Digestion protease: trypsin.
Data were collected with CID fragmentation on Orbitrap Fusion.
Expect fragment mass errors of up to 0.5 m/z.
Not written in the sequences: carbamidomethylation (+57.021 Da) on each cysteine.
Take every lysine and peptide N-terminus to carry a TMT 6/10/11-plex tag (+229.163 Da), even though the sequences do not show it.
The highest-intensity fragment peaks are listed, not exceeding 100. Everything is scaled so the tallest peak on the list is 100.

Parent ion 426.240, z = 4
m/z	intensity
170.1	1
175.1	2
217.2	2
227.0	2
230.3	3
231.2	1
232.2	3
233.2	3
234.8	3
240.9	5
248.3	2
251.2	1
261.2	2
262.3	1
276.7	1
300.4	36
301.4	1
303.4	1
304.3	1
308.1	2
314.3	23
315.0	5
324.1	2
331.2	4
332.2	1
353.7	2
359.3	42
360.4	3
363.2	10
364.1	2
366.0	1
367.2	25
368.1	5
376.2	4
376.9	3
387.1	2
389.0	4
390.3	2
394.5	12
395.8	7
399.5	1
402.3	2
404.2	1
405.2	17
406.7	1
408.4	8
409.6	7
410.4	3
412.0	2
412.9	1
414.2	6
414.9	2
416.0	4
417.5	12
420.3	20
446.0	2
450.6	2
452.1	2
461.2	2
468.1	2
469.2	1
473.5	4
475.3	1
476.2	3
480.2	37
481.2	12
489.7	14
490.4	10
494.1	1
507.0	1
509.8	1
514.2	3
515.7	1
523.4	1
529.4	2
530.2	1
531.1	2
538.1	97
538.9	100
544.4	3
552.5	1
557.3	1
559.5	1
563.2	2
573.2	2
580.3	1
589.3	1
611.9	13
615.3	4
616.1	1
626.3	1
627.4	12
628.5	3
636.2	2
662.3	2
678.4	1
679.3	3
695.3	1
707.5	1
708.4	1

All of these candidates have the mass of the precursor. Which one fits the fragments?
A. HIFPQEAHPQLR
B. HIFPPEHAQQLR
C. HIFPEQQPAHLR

B, i.e. HIFPPEHAQQLR. Count of matched b and y ions: 17 for A, 24 for B and 16 for C.

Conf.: very high, 99%
Annotated peaks:
  175.1 y1
  314.3 b3 2+
  359.3 y9 3+
  363.2 b4 2+ or b7 3+
  367.2 b1
  368.1 b1 isotope
  408.4 y10 3+
  480.2 b2
  481.2 b2 isotope
  489.7 y8 2+
  538.1 y9 2+
  611.9 y10 2+
  615.3 y5
  616.1 y5 isotope
  627.4 b3
  628.5 b3 isotope